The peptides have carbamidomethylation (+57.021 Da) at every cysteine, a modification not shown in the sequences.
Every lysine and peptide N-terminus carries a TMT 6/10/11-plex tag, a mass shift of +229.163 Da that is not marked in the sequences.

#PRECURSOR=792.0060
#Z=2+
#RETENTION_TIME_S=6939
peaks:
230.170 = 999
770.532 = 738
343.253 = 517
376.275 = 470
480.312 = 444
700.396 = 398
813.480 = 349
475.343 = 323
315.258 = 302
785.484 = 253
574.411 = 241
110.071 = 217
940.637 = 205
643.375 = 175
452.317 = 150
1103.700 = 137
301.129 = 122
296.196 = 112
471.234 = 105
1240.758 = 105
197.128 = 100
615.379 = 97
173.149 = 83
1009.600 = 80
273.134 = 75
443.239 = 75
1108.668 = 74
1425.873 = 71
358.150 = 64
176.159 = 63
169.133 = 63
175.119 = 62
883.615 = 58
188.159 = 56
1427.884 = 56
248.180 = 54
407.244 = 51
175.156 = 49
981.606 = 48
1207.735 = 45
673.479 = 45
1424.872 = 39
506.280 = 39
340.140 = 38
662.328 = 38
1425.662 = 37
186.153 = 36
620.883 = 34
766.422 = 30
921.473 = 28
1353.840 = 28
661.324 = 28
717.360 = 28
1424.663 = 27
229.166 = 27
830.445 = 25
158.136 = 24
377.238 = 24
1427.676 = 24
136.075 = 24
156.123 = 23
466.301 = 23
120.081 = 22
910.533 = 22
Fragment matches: y1 = 376.275; y2 = 475.343; y3 = 574.411; y4 = 673.479; y5 = 770.532; y6 = 883.615; y7 = 940.637; y8 = 1103.700; y9 = 1240.758; y9(2+) = 620.883; b1 = 343.253; b2 = 480.312; b3 = 643.375; b4 = 700.396; b5 = 813.480; b5(2+) = 407.244; b6 = 910.533; b7 = 1009.600; b8 = 1108.668; b9 = 1207.735; a1 = 315.258; a2 = 452.317; a3 = 615.379; a5 = 785.484; a7 = 981.606; internal-PV-28 = 169.133; internal-PV = 197.128; internal-HY-28 = 273.134; internal-PVV = 296.196; internal-HY = 301.129; internal-HYG = 358.150; internal-HYGL = 471.234; imm(H) = 110.071; imm(Y) = 136.075; cleaved tag = 230.170
Likeliest peptide: LHYGLPVVVK
Probability correct: 0.99
Molecular formula: C71[13C]8H129N15[15N]2O16
Error: -2.4 ppm
Bonds covered: 9 of 9
Protein match: Catenin beta-1 (Ctnnb1, Q02248)
Position in protein: 487-496
Neutral mass: 1581.997 Da

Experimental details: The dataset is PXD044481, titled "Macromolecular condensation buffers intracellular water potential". The sample material stems from Mus musculus. The sample: material: primary lung fibroblasts; tmt channels: control, hypoosmotic, hyperosmotic, low temperature, high temperature (duplicates) mixed in one run. Digest: trypsin. Acquisition: HCD on Q Exactive.